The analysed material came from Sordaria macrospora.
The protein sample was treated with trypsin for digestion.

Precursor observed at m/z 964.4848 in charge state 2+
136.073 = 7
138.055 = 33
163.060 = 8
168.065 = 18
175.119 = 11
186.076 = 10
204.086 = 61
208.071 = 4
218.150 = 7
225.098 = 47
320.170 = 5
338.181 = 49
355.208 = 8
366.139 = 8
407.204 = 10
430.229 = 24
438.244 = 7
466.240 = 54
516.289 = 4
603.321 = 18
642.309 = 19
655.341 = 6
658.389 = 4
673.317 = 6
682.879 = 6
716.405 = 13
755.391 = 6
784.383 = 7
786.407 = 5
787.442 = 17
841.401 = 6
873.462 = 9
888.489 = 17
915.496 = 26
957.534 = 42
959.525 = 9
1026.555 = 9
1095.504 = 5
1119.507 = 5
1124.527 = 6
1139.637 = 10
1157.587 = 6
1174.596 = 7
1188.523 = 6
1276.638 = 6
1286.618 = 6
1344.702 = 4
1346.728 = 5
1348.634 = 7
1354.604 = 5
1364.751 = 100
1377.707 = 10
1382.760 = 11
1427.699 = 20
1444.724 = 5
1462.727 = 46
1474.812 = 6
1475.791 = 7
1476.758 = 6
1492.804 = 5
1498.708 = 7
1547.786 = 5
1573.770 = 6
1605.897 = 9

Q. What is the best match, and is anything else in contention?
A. SHLQPQLS[+79.9663]PTTQELLR, 99%

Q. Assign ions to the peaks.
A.
175.12  y1
225.10  b2
320.17  b3-H2O
338.18  b3
438.24  a4
466.24  b4
658.39  y5
682.88  y12-H3PO4++
873.46  b8-H3PO4
915.50  prec-H3PO4++
957.53  y8
1026.56  y9-H3PO4
1124.53  y9
1139.64  y10-H3PO4
1364.75  y12-H3PO4
1444.72  y12-H2O
1462.73  y12
1492.80  y13-H3PO4
1573.77  y13-NH3
1605.90  y14-H3PO4

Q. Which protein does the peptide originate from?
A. MEK2 (mek2, A0A8S8ZHY0), residues 351 to 366.

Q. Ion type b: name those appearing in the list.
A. b2, b3 and b4.

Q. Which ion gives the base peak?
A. At m/z 1364.751: y12-H3PO4, corresponding to the last 12 residues (PQLSPTTQELLR), charge 1+ after loss of phosphoric acid.

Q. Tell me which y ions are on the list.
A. y1, y5, y8, y9 and y12.